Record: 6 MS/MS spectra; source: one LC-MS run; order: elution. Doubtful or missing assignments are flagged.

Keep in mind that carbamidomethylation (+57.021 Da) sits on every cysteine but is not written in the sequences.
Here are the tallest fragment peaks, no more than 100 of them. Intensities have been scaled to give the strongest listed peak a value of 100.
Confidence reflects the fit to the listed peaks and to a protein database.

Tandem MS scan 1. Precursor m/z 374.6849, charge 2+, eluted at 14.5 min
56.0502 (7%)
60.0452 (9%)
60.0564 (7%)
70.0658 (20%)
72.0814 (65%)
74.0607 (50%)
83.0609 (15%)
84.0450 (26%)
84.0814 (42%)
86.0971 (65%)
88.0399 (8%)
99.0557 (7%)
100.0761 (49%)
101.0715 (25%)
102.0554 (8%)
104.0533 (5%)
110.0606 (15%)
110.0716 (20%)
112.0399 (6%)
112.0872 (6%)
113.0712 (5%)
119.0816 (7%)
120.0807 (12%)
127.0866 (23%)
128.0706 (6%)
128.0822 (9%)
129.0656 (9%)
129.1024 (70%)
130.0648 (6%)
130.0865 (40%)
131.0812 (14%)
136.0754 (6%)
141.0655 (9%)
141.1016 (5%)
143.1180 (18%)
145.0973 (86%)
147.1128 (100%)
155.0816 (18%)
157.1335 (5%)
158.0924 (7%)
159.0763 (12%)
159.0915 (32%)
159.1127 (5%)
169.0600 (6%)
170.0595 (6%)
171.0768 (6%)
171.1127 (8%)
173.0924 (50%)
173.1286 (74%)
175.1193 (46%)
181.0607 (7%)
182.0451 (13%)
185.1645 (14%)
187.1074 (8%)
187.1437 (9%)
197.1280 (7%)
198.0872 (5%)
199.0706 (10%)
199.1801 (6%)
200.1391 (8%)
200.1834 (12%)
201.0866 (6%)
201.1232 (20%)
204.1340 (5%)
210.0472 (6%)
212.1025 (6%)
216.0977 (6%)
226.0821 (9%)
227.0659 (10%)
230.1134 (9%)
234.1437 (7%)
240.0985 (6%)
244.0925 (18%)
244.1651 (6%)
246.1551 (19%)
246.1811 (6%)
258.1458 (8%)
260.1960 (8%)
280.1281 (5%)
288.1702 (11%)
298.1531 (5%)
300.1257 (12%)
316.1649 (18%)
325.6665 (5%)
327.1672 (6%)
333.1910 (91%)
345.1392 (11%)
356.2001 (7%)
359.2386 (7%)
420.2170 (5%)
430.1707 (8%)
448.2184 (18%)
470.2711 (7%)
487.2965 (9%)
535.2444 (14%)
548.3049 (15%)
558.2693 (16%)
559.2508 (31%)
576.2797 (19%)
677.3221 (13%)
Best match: ATGDWAK, probability 0.80
Fragment matches: 147.1128 = y1+, 145.0973 = a2+, 129.1024 = y1-H2O+, 173.0924 = b2+, 74.0607 = T immonium, 84.0814 = K-NH3 immonium, 130.0865 = y1-NH3+, 159.0915 = W immonium, 559.2508 = y5-NH3+, 201.1232 = y2-NH3+, 576.2797 = y5+, 155.0816 = b2-H2O+, 558.2693 = y5-H2O+, 677.3221 = y6+, 345.1392 = b4+, 230.1134 = b3+, 88.0399 = D immonium, 430.1707 = int. GDWA, 200.1391 = y2-H2O+, 212.1025 = b3-H2O+, 280.1281 = y5-NH3++

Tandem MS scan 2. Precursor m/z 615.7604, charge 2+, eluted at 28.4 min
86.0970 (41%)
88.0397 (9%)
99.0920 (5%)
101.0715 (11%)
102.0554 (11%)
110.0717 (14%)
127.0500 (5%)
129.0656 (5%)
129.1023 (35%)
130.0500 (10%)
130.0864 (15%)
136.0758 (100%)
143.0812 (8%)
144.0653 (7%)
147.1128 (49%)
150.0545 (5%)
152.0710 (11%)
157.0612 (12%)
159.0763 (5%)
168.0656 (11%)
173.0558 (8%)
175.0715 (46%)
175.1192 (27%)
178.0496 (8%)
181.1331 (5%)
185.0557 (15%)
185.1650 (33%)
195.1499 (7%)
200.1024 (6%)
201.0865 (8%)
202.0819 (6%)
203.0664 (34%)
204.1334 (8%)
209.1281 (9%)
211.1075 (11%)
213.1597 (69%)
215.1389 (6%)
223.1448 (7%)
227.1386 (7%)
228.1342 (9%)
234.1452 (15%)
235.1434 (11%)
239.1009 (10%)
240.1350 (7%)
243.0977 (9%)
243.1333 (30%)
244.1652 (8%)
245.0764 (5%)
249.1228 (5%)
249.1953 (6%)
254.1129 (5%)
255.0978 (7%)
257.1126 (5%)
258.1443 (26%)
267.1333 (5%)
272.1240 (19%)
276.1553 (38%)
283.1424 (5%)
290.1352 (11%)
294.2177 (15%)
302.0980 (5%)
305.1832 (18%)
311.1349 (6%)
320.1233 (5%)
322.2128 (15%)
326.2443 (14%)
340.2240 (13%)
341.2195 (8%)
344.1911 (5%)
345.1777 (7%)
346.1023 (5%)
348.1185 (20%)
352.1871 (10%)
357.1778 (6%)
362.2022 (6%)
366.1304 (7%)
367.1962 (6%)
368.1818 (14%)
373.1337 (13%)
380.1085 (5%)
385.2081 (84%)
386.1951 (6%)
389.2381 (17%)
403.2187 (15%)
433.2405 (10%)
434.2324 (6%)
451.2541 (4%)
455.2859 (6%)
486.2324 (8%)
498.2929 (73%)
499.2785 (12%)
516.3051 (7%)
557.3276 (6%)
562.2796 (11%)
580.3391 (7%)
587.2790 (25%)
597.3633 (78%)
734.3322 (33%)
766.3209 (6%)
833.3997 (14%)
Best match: no peptide assigned

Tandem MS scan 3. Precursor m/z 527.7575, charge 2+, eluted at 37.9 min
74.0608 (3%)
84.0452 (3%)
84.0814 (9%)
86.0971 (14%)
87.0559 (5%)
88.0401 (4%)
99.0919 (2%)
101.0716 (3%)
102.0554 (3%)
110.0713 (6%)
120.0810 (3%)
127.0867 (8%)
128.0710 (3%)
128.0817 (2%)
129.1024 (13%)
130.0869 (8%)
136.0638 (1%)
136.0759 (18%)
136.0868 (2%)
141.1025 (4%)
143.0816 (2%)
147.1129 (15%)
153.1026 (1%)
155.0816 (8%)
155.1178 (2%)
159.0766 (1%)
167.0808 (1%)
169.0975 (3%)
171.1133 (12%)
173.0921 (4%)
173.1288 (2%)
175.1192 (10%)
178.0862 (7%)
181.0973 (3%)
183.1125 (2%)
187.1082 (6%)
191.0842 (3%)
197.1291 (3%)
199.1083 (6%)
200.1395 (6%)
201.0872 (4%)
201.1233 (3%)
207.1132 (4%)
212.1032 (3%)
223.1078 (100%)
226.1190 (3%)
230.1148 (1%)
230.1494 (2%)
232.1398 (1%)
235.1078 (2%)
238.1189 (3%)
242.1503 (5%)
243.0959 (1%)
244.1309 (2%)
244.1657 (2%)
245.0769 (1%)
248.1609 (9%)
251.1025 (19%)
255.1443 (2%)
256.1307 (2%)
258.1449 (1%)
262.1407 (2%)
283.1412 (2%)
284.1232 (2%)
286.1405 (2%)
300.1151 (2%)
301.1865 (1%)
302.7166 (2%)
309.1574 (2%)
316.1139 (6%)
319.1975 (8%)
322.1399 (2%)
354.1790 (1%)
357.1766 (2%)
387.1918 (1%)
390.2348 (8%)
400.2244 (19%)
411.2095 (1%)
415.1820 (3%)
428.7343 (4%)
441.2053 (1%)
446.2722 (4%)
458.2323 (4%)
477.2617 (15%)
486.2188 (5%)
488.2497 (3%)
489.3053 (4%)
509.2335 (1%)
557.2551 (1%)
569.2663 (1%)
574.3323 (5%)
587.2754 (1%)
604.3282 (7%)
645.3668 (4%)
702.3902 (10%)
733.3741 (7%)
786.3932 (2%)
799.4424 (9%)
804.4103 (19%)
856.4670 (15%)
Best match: no peptide assigned
Some peaks fit a peptide that may have been co-isolated: TPGPGAQSALR, 2+, precursor 527.79. Ions: 175.1192 = y1+, 199.1083 = b2+, 256.1307 = b3+, 446.2722 = y4+, 574.3323 = y5+, 645.3668 = y6+, 702.3902 = y7+, 799.4424 = y8+, 856.4670 = y9+

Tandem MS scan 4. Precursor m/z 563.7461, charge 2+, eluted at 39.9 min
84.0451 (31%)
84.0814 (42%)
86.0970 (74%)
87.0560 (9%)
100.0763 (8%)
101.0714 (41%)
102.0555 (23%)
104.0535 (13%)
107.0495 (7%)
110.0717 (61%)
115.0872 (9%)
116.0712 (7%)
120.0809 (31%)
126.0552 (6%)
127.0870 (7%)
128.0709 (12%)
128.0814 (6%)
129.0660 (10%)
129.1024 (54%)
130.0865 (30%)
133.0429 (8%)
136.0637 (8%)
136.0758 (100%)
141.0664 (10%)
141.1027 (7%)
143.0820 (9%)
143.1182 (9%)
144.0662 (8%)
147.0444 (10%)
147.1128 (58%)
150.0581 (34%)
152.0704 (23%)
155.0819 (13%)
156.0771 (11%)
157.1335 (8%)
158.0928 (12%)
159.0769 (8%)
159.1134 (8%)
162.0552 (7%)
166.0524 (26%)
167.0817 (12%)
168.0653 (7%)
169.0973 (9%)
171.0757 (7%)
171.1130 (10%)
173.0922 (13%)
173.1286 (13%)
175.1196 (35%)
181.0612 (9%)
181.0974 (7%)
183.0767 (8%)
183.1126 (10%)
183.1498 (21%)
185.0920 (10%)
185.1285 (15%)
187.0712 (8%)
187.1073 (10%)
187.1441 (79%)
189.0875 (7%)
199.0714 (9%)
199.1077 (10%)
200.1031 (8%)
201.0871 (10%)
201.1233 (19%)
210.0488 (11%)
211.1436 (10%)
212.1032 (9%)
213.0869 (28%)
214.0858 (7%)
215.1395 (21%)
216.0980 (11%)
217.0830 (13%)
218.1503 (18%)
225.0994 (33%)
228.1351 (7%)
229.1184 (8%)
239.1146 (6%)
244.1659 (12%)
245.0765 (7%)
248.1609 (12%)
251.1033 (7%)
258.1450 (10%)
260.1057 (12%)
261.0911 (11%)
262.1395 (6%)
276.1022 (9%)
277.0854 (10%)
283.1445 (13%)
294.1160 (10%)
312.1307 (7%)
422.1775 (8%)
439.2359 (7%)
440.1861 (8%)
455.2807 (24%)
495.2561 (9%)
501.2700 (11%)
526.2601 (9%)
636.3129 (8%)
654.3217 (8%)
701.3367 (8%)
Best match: unknown

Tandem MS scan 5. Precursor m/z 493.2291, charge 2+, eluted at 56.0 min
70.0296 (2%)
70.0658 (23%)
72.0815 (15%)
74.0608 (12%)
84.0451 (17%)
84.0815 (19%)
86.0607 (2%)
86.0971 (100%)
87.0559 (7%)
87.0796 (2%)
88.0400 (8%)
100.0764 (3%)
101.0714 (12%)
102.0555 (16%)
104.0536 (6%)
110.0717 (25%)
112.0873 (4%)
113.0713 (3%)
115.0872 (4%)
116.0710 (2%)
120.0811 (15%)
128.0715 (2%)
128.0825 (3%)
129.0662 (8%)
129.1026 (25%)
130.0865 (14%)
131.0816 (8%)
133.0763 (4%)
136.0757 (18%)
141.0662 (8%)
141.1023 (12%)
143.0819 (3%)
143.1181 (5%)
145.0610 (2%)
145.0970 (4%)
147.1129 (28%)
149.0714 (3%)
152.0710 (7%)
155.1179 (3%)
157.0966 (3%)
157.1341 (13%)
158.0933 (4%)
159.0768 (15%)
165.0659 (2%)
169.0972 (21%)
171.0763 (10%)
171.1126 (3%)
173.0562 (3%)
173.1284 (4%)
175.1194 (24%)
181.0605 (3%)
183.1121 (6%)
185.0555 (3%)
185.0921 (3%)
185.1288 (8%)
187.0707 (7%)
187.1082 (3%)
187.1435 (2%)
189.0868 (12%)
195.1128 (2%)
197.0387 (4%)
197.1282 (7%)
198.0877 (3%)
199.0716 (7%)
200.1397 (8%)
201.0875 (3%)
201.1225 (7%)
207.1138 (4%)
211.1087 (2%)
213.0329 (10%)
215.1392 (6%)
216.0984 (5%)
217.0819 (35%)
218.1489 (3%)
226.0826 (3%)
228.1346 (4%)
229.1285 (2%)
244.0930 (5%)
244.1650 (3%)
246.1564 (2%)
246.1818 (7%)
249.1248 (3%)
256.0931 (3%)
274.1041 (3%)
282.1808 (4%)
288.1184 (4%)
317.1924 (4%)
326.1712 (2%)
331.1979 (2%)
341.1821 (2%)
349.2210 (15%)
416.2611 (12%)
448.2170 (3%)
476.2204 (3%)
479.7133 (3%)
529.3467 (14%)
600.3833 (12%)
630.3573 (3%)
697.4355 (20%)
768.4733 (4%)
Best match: unknown
Some peaks fit a peptide that may have been co-isolated: TDAPAIVAAR, 2+, precursor 492.78. Ions: 175.1194 = y1+, 217.0819 = b2+, 246.1564 = y2+, 288.1184 = b3+, 317.1924 = y3+, 416.2611 = y4+, 529.3467 = y5+, 600.3833 = y6+, 697.4355 = y7+, 768.4733 = y8+

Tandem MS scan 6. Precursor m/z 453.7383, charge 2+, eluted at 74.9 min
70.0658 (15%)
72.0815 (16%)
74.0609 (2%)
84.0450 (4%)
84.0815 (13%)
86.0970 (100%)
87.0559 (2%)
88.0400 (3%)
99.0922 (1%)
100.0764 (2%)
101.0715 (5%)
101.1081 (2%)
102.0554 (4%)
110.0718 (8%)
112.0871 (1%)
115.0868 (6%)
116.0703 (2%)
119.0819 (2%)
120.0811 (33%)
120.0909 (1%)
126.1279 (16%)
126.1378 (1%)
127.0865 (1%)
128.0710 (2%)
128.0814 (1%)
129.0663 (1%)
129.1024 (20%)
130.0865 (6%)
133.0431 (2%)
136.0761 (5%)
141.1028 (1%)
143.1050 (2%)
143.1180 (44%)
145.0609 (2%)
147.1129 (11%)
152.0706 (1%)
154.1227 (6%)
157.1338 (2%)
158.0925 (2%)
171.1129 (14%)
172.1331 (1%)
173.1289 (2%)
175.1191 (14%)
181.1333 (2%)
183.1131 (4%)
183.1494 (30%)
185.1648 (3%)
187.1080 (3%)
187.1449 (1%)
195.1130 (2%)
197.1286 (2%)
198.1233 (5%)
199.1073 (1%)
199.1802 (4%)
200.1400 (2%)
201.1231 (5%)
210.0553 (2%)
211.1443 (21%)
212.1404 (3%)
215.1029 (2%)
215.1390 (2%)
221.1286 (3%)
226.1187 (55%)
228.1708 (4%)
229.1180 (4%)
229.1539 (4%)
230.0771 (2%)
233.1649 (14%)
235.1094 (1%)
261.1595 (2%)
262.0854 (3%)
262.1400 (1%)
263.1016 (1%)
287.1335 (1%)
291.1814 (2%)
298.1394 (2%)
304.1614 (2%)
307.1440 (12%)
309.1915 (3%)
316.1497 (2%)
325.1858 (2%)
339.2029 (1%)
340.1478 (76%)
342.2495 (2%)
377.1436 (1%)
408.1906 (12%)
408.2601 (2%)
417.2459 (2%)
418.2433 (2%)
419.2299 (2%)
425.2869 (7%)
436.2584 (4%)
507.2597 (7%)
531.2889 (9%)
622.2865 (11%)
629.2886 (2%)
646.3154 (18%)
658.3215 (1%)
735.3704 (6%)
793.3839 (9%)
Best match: LFDNLER, probability 0.95
Elemental formula: C40H63N11O13
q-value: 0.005
Fragment matches: 86.0970 = L/I immonium, 120.0811 = F immonium, 646.3154 = y5+, 175.1191 = y1+, 233.1649 = a2+, 531.2889 = y4+, 793.3839 = y6+, 102.0554 = E immonium, 84.0450 = E-H2O immonium, 88.0400 = D immonium, 261.1595 = b2+, 158.0925 = y1-NH3+, 304.1614 = y2+, 417.2459 = y3+, 87.0559 = N immonium, 629.2886 = y5-NH3+, 287.1335 = y2-NH3+, 112.0871 = R-NH3 immonium, 377.1436 = int. FDN

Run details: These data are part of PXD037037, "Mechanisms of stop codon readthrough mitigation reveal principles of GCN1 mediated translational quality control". The study covers Caenorhabditis elegans and Homo sapiens. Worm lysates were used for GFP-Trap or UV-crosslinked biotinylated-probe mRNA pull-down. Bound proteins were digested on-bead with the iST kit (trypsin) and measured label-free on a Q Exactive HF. The peptides result from digestion with trypsin. Instrument: Q Exactive HF (fragmentation by HCD).